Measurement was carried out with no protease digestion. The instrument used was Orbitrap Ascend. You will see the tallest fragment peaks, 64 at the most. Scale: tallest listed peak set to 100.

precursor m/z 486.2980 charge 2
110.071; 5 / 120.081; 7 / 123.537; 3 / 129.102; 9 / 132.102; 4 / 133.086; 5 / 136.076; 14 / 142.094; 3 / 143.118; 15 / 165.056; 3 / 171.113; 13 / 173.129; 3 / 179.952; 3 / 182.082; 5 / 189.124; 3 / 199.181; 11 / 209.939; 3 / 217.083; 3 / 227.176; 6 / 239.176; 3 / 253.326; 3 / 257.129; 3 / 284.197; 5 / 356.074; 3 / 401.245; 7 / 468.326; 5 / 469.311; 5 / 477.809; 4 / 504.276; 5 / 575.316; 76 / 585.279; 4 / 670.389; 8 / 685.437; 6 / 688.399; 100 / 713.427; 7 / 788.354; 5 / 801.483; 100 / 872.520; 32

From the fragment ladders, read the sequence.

The precursor sits at m/z 486.2980 with charge 2+, so the neutral mass is 970.581 Da.

The y ions, taken from the C-terminus, build up from water plus a proton (19.018):
y1 132.102: +113.084 = L/I
y ion 504.276: +372.174 = possibly W + W
y ion 575.316: +71.040 = A
y ion 688.399: +113.083 = L/I
y ion 801.483: +113.084 = L/I
y ion 872.520: +71.037 = A
Intact peptide (MH+) less the final y ion: 99.07 = V

Here is the b series, read from the N-terminus and starting from a proton (1.007):
b2 171.113: +170.106 = a gap (could be A + V, or G + L/I, in either order)
b3 284.197: +113.084 = L/I

The steps fix VALLA[372.174 Da]L, where a mass stands for residues that they leave open. L stands for leucine or isoleucine, which have the same mass.

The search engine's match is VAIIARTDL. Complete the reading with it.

372.174: RTD, 372.176 by calculation
Its calculated mass is 970.581 Da, and the precursor gives 970.581.

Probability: 0.99
Peak annotations:
m/z 688.399: y6
m/z 801.483: y7
m/z 575.316: y5
m/z 872.520: y8
m/z 143.118: a2
m/z 171.113: b2
m/z 199.181: int II-CO
m/z 670.389: y6-H2O
m/z 401.245: y7 2+
m/z 227.176: int II
m/z 504.276: y4
m/z 284.197: b3
m/z 132.102: y1
m/z 217.083: int TD